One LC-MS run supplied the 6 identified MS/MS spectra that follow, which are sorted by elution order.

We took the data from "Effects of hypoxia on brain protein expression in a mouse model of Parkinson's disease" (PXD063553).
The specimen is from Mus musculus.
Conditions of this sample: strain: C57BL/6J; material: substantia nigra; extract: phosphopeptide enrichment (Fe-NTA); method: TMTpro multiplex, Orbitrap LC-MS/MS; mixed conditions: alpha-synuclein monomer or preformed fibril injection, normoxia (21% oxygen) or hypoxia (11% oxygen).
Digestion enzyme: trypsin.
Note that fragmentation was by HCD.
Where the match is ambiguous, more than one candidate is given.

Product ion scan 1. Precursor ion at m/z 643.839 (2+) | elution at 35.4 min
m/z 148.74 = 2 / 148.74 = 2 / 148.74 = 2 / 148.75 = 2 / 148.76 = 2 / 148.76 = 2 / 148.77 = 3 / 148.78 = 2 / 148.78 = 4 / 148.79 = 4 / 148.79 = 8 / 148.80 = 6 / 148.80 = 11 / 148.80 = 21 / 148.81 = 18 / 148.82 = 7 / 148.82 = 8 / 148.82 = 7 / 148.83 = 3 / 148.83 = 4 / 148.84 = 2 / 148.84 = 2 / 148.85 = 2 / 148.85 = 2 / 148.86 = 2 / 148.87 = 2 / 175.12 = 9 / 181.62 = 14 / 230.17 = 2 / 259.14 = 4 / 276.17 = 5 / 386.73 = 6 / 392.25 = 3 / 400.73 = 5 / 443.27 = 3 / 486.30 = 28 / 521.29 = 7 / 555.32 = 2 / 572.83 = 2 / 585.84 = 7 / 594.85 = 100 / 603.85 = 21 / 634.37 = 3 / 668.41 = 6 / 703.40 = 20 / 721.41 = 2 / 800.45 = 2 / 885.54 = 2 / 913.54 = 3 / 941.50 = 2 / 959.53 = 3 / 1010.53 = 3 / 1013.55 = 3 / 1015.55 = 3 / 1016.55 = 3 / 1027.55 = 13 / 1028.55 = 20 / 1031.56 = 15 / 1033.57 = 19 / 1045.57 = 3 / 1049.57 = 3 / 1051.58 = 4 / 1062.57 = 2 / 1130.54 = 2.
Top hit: [TMTpro]-SELS[Phospho]PITR (confidence 0.99)
Calculated mass: 1285.6604 Da
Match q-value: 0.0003
Protein match: Adenomatous polyposis coli protein (Apc, Q61315)
Assignments:
m/z 148.74 = 2 [unknown] / 148.74 = 2 [unknown] / 148.74 = 2 [unknown] / 148.75 = 2 [unknown] / 148.76 = 2 [unknown] / 148.76 = 2 [unknown] / 148.77 = 3 [unknown] / 148.78 = 2 [unknown] / 148.78 = 4 [unknown] / 148.79 = 4 [unknown] / 148.79 = 8 [unknown] / 148.80 = 6 [unknown] / 148.80 = 11 [unknown] / 148.80 = 21 [unknown] / 148.81 = 18 [unknown] / 148.82 = 7 [unknown] / 148.82 = 8 [unknown] / 148.82 = 7 [unknown] / 148.83 = 3 [unknown] / 148.83 = 4 [unknown] / 148.84 = 2 [unknown] / 148.84 = 2 [unknown] / 148.85 = 2 [unknown] / 148.85 = 2 [unknown] / 148.86 = 2 [unknown] / 148.87 = 2 [unknown] / 175.12 = 9 [y1] / 181.62 = 14 [unknown] / 230.17 = 2 [unknown] / 259.14 = 4 [y2-NH3] / 276.17 = 5 [y2] / 386.73 = 6 [unknown] / 392.25 = 3 [b1] / 400.73 = 5 [unknown] / 443.27 = 3 [unknown] / 486.30 = 28 [y4] / 521.29 = 7 [b2] / 555.32 = 2 [y5-H3PO4] / 572.83 = 2 [unknown] / 585.84 = 7 [unknown] / 594.85 = 100 [parent-H3PO4++] / 603.85 = 21 [unknown] / 634.37 = 3 [b3] / 668.41 = 6 [y6-H3PO4] / 703.40 = 20 [b4-H3PO4] / 721.41 = 2 [unknown] / 800.45 = 2 [b5-H3PO4] / 885.54 = 2 [unknown] / 913.54 = 3 [b6-H3PO4] / 941.50 = 2 [unknown] / 959.53 = 3 [unknown] / 1010.53 = 3 [unknown] / 1013.55 = 3 [unknown] / 1015.55 = 3 [unknown] / 1016.55 = 3 [unknown] / 1027.55 = 13 [unknown] / 1028.55 = 20 [unknown] / 1031.56 = 15 [unknown] / 1033.57 = 19 [unknown] / 1045.57 = 3 [unknown] / 1049.57 = 3 [unknown] / 1051.58 = 4 [unknown] / 1062.57 = 2 [unknown] / 1130.54 = 2 [unknown].

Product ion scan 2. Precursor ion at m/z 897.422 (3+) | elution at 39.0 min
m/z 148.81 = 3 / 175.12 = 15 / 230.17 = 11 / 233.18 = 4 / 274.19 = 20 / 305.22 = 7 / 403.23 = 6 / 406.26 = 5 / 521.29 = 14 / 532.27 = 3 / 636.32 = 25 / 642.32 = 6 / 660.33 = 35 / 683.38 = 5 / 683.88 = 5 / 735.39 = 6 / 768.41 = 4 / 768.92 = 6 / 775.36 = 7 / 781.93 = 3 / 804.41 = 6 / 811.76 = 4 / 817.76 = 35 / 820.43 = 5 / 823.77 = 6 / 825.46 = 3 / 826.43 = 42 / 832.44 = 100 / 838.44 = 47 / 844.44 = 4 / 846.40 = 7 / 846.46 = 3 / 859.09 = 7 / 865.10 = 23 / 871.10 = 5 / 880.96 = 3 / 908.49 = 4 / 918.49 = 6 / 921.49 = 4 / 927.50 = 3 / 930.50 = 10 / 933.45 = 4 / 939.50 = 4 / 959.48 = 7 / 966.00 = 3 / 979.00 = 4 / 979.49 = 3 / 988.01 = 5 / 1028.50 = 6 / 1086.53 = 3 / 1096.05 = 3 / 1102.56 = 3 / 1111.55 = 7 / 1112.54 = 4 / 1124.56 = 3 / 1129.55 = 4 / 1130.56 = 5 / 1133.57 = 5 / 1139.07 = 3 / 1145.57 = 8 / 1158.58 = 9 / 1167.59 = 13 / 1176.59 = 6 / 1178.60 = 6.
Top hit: [TMTpro]-TDDVS[Phospho]EK[TMTpro]TS[Phospho]LADQEEVR (confidence 0.95); [TMTpro]-TDDVS[Phospho]EK[TMTpro]T[Phospho]SLADQEEVR (confidence 0.05)
Calculated mass: 2689.2382 Da
Protein match: Phospholipid-transporting ATPase IA (Atp8a1, P70704)
Assignments under the best match:
m/z 148.81 = 3 [unknown] / 175.12 = 15 [y1] / 230.17 = 11 [unknown] / 233.18 = 4 [unknown] / 274.19 = 20 [y2] / 305.22 = 7 [intact tag] / 403.23 = 6 [y3] / 406.26 = 5 [b1] / 521.29 = 14 [b2] / 532.27 = 3 [y4] / 636.32 = 25 [b3] / 642.32 = 6 [y5-H2O] / 660.33 = 35 [y5] / 683.38 = 5 [b7-H3PO4++] / 683.88 = 5 [b7-H3PO4++ M+1] / 735.39 = 6 [b4] / 768.41 = 4 [unknown] / 768.92 = 6 [unknown] / 775.36 = 7 [y6] / 781.93 = 3 [unknown] / 804.41 = 6 [b5-H3PO4] / 811.76 = 4 [unknown] / 817.76 = 35 [unknown] / 820.43 = 5 [unknown] / 823.77 = 6 [unknown] / 825.46 = 3 [unknown] / 826.43 = 42 [unknown] / 832.44 = 100 [unknown] / 838.44 = 47 [unknown] / 844.44 = 4 [unknown] / 846.40 = 7 [y7] / 846.46 = 3 [unknown] / 859.09 = 7 [unknown] / 865.10 = 23 [unknown] / 871.10 = 5 [unknown] / 880.96 = 3 [unknown] / 908.49 = 4 [unknown] / 918.49 = 6 [unknown] / 921.49 = 4 [unknown] / 927.50 = 3 [unknown] / 930.50 = 10 [unknown] / 933.45 = 4 [b6-H3PO4] / 939.50 = 4 [unknown] / 959.48 = 7 [y8] / 966.00 = 3 [unknown] / 979.00 = 4 [unknown] / 979.49 = 3 [unknown] / 988.01 = 5 [unknown] / 1028.50 = 6 [y9-H3PO4] / 1086.53 = 3 [unknown] / 1096.05 = 3 [unknown] / 1102.56 = 3 [unknown] / 1111.55 = 7 [unknown] / 1112.54 = 4 [unknown] / 1124.56 = 3 [unknown] / 1129.55 = 4 [y10-H3PO4] / 1130.56 = 5 [y10-H3PO4 M+1] / 1133.57 = 5 [unknown] / 1139.07 = 3 [unknown] / 1145.57 = 8 [unknown] / 1158.58 = 9 [unknown] / 1167.59 = 13 [unknown] / 1176.59 = 6 [unknown] / 1178.60 = 6 [unknown].

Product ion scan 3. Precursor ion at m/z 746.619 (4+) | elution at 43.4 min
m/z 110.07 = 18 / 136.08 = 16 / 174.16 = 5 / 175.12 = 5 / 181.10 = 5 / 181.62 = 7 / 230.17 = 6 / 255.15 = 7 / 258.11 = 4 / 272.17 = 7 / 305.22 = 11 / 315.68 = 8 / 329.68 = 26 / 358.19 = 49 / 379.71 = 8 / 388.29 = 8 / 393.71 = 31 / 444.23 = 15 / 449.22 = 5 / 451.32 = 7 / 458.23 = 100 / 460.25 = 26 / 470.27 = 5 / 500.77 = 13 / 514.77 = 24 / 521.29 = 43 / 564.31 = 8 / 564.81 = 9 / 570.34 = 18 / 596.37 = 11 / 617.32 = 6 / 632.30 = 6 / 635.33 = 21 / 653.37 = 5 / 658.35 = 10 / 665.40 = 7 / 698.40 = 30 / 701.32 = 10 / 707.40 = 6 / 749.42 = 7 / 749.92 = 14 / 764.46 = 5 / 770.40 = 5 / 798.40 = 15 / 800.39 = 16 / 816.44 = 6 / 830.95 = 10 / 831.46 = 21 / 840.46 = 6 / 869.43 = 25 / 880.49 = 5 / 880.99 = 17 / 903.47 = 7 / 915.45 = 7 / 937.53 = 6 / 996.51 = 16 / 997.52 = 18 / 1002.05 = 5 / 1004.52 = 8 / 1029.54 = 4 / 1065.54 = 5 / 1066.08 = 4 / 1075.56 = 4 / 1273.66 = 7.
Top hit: [TMTpro]-TDHGAEIVYK[TMTpro]S[Phospho]PVVS[Phospho]GDTSPR (confidence 0.95)
Calculated mass: 2982.4386 Da
Protein match: Microtubule-associated protein tau (Mapt, P10637)
Assignments:
m/z 110.07 = 18 [imm(H)] / 136.08 = 16 [imm(Y)] / 174.16 = 5 [unknown] / 175.12 = 5 [y1] / 181.10 = 5 [unknown] / 181.62 = 7 [unknown] / 230.17 = 6 [unknown] / 255.15 = 7 [y2-NH3] / 258.11 = 4 [int GAE] / 272.17 = 7 [y2] / 305.22 = 11 [intact tag] / 315.68 = 8 [unknown] / 329.68 = 26 [b3++] / 358.19 = 49 [b4++] / 379.71 = 8 [unknown] / 388.29 = 8 [unknown] / 393.71 = 31 [b5++] / 444.23 = 15 [unknown] / 449.22 = 5 [b6-H2O++] / 451.32 = 7 [unknown] / 458.23 = 100 [b6++] / 460.25 = 26 [y4] / 470.27 = 5 [unknown] / 500.77 = 13 [unknown] / 514.77 = 24 [b7++] / 521.29 = 43 [b2] / 564.31 = 8 [b8++] / 564.81 = 9 [b8++ M+1] / 570.34 = 18 [unknown] / 596.37 = 11 [int YK[TMTpro]] / 617.32 = 6 [unknown] / 632.30 = 6 [y6] / 635.33 = 21 [unknown] / 653.37 = 5 [unknown] / 658.35 = 10 [b3] / 665.40 = 7 [unknown] / 698.40 = 30 [unknown] / 701.32 = 10 [y7-H3PO4] / 707.40 = 6 [unknown] / 749.42 = 7 [unknown] / 749.92 = 14 [unknown] / 764.46 = 5 [unknown] / 770.40 = 5 [unknown] / 798.40 = 15 [unknown] / 800.39 = 16 [y8-H3PO4] / 816.44 = 6 [unknown] / 830.95 = 10 [unknown] / 831.46 = 21 [unknown] / 840.46 = 6 [unknown] / 869.43 = 25 [unknown] / 880.49 = 5 [unknown] / 880.99 = 17 [unknown] / 903.47 = 7 [unknown] / 915.45 = 7 [b6] / 937.53 = 6 [unknown] / 996.51 = 16 [y10-H3PO4] / 997.52 = 18 [y10-H3PO4 M+1] / 1002.05 = 5 [unknown] / 1004.52 = 8 [unknown] / 1029.54 = 4 [unknown] / 1065.54 = 5 [unknown] / 1066.08 = 4 [unknown] / 1075.56 = 4 [unknown] / 1273.66 = 7 [unknown].

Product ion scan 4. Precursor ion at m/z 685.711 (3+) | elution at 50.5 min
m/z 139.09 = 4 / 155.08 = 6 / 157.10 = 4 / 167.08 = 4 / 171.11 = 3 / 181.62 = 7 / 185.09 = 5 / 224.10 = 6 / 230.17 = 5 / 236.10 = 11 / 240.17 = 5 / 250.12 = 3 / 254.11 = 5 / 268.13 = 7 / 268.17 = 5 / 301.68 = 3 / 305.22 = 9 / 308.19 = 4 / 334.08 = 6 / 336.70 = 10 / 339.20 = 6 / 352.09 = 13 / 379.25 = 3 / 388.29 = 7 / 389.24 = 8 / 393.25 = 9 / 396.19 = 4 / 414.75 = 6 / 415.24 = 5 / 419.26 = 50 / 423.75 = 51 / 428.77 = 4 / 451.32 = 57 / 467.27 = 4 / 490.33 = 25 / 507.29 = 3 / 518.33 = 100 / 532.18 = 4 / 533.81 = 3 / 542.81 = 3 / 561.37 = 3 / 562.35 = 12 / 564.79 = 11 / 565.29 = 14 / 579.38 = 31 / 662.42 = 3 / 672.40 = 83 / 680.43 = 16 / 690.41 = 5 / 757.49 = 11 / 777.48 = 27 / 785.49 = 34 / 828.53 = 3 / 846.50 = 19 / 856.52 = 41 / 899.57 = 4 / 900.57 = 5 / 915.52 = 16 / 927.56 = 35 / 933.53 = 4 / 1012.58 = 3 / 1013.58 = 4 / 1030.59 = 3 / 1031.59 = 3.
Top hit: [TMTpro]-NVPGLAAPSS[Phospho]PTQK[TMTpro] (confidence 0.95)
Calculated mass: 2054.1059 Da
Protein match: Serine/threonine-protein phosphatase 6 regulatory subunit 2 (Ppp6r2, Q8R3Q2)
Assignments:
m/z 139.09 = 4 [unknown] / 155.08 = 6 [int PG] / 157.10 = 4 [int PS-CO] / 167.08 = 4 [int PS-H2O] / 171.11 = 3 [int GL] / 181.62 = 7 [unknown] / 185.09 = 5 [int PS] / 224.10 = 6 [unknown] / 230.17 = 5 [unknown] / 236.10 = 11 [unknown] / 240.17 = 5 [unknown] / 250.12 = 3 [unknown] / 254.11 = 5 [unknown] / 268.13 = 7 [unknown] / 268.17 = 5 [int PGL] / 301.68 = 3 [unknown] / 305.22 = 9 [intact tag] / 308.19 = 4 [unknown] / 334.08 = 6 [int PSS[Phospho]-H2O] / 336.70 = 10 [unknown] / 339.20 = 6 [int PGLA] / 352.09 = 13 [int PSS[Phospho]] / 379.25 = 3 [unknown] / 388.29 = 7 [unknown] / 389.24 = 8 [y4++] / 393.25 = 9 [unknown] / 396.19 = 4 [unknown] / 414.75 = 6 [unknown] / 415.24 = 5 [unknown] / 419.26 = 50 [b1] / 423.75 = 51 [y5-H3PO4++] / 428.77 = 4 [unknown] / 451.32 = 57 [y1] / 467.27 = 4 [y6-H3PO4++] / 490.33 = 25 [a2] / 507.29 = 3 [int PGLAAP] / 518.33 = 100 [b2] / 532.18 = 4 [unknown] / 533.81 = 3 [unknown] / 542.81 = 3 [unknown] / 561.37 = 3 [y2-H2O] / 562.35 = 12 [y2-NH3] / 564.79 = 11 [y7++] / 565.29 = 14 [y7++ M+1] / 579.38 = 31 [y2] / 662.42 = 3 [y3-H2O] / 672.40 = 83 [b4] / 680.43 = 16 [y3] / 690.41 = 5 [unknown] / 757.49 = 11 [a5] / 777.48 = 27 [y4] / 785.49 = 34 [b5] / 828.53 = 3 [a6] / 846.50 = 19 [y5-H3PO4] / 856.52 = 41 [b6] / 899.57 = 4 [a7] / 900.57 = 5 [unknown] / 915.52 = 16 [unknown] / 927.56 = 35 [b7] / 933.53 = 4 [y6-H3PO4] / 1012.58 = 3 [unknown] / 1013.58 = 4 [unknown] / 1030.59 = 3 [y7-H3PO4] / 1031.59 = 3 [y7-H3PO4 M+1].

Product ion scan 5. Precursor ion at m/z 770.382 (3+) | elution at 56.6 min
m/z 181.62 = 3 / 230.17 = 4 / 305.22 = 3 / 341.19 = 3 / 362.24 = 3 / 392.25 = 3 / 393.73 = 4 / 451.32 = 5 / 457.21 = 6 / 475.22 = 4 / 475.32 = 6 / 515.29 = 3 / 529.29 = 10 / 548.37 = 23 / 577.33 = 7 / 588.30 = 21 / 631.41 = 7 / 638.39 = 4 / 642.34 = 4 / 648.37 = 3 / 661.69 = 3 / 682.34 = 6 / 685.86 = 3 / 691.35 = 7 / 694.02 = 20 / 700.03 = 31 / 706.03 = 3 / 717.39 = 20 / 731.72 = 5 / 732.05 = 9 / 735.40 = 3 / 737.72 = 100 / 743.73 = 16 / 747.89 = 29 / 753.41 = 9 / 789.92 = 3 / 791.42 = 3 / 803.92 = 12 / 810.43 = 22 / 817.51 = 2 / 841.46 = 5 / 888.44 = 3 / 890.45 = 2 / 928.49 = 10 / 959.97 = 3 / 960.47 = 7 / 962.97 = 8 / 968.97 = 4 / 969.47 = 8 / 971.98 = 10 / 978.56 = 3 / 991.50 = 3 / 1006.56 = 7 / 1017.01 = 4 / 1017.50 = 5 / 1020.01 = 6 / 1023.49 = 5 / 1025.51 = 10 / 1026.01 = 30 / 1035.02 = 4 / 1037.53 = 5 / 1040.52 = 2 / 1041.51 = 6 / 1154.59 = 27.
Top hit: [TMTpro]-SGQAS[Phospho]PSRPESPRPPFDL (confidence 0.85); [TMTpro]-SGQASPS[Phospho]RPESPRPPFDL (confidence 0.05)
Calculated mass: 2308.1174 Da
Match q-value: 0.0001
Assignments under the best match:
m/z 181.62 = 3 [unknown] / 230.17 = 4 [unknown] / 305.22 = 3 [intact tag] / 341.19 = 3 [int PSR] / 362.24 = 3 [unknown] / 392.25 = 3 [b1] / 393.73 = 4 [unknown] / 451.32 = 5 [unknown] / 457.21 = 6 [int PPFD] / 475.22 = 4 [unknown] / 475.32 = 6 [unknown] / 515.29 = 3 [unknown] / 529.29 = 10 [b8-H3PO4++] / 548.37 = 23 [unknown] / 577.33 = 7 [b3] / 588.30 = 21 [y5] / 631.41 = 7 [unknown] / 638.39 = 4 [unknown] / 642.34 = 4 [b10-H3PO4++] / 648.37 = 3 [b4] / 661.69 = 3 [unknown] / 682.34 = 6 [unknown] / 685.86 = 3 [b11-H3PO4++] / 691.35 = 7 [unknown] / 694.02 = 20 [unknown] / 700.03 = 31 [unknown] / 706.03 = 3 [unknown] / 717.39 = 20 [b5-H3PO4] / 731.72 = 5 [unknown] / 732.05 = 9 [unknown] / 735.40 = 3 [unknown] / 737.72 = 100 [parent-H3PO4+++] / 743.73 = 16 [unknown] / 747.89 = 29 [y13++] / 753.41 = 9 [unknown] / 789.92 = 3 [unknown] / 791.42 = 3 [unknown] / 803.92 = 12 [unknown] / 810.43 = 22 [unknown] / 817.51 = 2 [unknown] / 841.46 = 5 [y7] / 888.44 = 3 [unknown] / 890.45 = 2 [unknown] / 928.49 = 10 [y8] / 959.97 = 3 [unknown] / 960.47 = 7 [unknown] / 962.97 = 8 [unknown] / 968.97 = 4 [unknown] / 969.47 = 8 [unknown] / 971.98 = 10 [unknown] / 978.56 = 3 [unknown] / 991.50 = 3 [unknown] / 1006.56 = 7 [unknown] / 1017.01 = 4 [unknown] / 1017.50 = 5 [unknown] / 1020.01 = 6 [unknown] / 1023.49 = 5 [b16-NH3++] / 1025.51 = 10 [unknown] / 1026.01 = 30 [unknown] / 1035.02 = 4 [unknown] / 1037.53 = 5 [unknown] / 1040.52 = 2 [y9-NH3] / 1041.51 = 6 [unknown] / 1154.59 = 27 [y10].

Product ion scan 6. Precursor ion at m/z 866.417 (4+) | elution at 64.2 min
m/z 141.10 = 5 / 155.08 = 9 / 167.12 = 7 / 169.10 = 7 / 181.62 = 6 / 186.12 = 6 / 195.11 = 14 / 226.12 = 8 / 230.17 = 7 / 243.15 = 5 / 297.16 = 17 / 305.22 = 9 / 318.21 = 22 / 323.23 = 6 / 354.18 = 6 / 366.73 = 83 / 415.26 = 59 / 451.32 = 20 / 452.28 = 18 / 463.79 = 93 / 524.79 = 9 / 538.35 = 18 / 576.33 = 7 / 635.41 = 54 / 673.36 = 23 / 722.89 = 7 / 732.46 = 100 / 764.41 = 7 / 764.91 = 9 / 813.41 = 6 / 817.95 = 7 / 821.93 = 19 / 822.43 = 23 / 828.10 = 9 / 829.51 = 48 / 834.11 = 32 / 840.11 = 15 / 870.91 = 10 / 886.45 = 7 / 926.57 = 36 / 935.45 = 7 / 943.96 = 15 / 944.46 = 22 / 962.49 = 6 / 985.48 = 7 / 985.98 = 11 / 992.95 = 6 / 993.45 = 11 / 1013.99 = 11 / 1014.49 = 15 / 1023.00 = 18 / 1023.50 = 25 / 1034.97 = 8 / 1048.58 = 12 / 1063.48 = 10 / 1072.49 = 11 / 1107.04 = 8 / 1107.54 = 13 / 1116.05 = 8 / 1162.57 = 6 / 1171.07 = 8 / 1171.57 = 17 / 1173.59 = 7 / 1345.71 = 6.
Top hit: [TMTpro]-FPVREDLS[Phospho]DVT[Phospho]DEDTGPAQPPPPSK[TMTpro] (confidence 0.99)
Calculated mass: 3461.6290 Da
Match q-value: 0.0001
Protein match: Rab-like protein 6 (Rabl6, Q5U3K5)
Assignments:
m/z 141.10 = 5 [int PA-CO] / 155.08 = 9 [int GP] / 167.12 = 7 [int PP-CO] / 169.10 = 7 [int PA] / 181.62 = 6 [unknown] / 186.12 = 6 [unknown] / 195.11 = 14 [int PP] / 226.12 = 8 [int QP] / 230.17 = 7 [unknown] / 243.15 = 5 [unknown] / 297.16 = 17 [int PAQ] / 305.22 = 9 [intact tag] / 318.21 = 22 [y3++] / 323.23 = 6 [unknown] / 354.18 = 6 [int GPAQ] / 366.73 = 83 [y4++] / 415.26 = 59 [y5++] / 451.32 = 20 [y1] / 452.28 = 18 [b1] / 463.79 = 93 [y6++] / 524.79 = 9 [b6++] / 538.35 = 18 [y2] / 576.33 = 7 [unknown] / 635.41 = 54 [y3] / 673.36 = 23 [b9-H3PO4++] / 722.89 = 7 [b10-H3PO4++] / 732.46 = 100 [y4] / 764.41 = 7 [unknown] / 764.91 = 9 [unknown] / 813.41 = 6 [unknown] / 817.95 = 7 [unknown] / 821.93 = 19 [unknown] / 822.43 = 23 [unknown] / 828.10 = 9 [unknown] / 829.51 = 48 [y5] / 834.11 = 32 [unknown] / 840.11 = 15 [unknown] / 870.91 = 10 [b12-H3PO4++] / 886.45 = 7 [unknown] / 926.57 = 36 [y6] / 935.45 = 7 [unknown] / 943.96 = 15 [unknown] / 944.46 = 22 [unknown] / 962.49 = 6 [unknown] / 985.48 = 7 [unknown] / 985.98 = 11 [unknown] / 992.95 = 6 [b14-H3PO4++] / 993.45 = 11 [b14-H3PO4++ M+1] / 1013.99 = 11 [unknown] / 1014.49 = 15 [unknown] / 1023.00 = 18 [unknown] / 1023.50 = 25 [unknown] / 1034.97 = 8 [unknown] / 1048.58 = 12 [b6] / 1063.48 = 10 [unknown] / 1072.49 = 11 [unknown] / 1107.04 = 8 [unknown] / 1107.54 = 13 [unknown] / 1116.05 = 8 [unknown] / 1162.57 = 6 [unknown] / 1171.07 = 8 [unknown] / 1171.57 = 17 [unknown] / 1173.59 = 7 [unknown] / 1345.71 = 6 [b9-H3PO4].